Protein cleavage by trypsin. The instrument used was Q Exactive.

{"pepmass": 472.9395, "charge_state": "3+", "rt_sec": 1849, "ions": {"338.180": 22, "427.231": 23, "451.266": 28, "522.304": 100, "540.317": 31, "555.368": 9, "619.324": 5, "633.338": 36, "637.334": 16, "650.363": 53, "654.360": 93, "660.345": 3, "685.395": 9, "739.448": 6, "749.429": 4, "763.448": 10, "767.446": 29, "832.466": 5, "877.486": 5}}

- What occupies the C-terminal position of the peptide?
  Arginine (R).

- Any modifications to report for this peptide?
  No.

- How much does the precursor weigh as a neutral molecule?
  Evaluating 3 × (m/z − 1.00728) gives 1415.797 Da.

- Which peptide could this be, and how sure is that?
  KGPSGINLQAIYR (confidence 99%)

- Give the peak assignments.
  522.304  y4
654.360  b7
650.363  y5
633.338  y5-NH3
540.317  b6
767.446  b8
451.266  y3
427.231  b5
338.180  y2
637.334  b7-NH3
763.448  y6
739.448  a8
877.486  y7
749.429  b8-H2O

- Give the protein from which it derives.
  Uncharacterized methyltransferase At2g41040, chloroplastic (At2g41040, Q0WPT7), residues 91 to 103.